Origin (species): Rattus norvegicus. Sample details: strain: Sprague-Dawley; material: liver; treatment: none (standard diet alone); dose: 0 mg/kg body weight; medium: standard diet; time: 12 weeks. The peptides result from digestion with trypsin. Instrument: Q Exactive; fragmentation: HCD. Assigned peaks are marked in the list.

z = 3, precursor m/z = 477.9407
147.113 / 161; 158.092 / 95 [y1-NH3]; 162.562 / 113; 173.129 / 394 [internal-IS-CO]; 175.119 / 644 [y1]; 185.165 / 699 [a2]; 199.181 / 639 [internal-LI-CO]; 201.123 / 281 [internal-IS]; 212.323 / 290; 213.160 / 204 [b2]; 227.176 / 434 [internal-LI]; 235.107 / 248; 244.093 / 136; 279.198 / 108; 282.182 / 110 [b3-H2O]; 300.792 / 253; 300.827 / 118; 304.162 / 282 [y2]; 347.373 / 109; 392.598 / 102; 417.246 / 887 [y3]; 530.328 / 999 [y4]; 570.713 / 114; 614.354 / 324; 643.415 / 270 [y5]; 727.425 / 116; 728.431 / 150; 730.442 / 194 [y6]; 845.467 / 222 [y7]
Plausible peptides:
  VISSSLDSLILER	99%
Backbone bonds with an ion: 8 of 12 | Taxon: Rattus norvegicus | Stretches of unproven order: V1-I2, S3-L6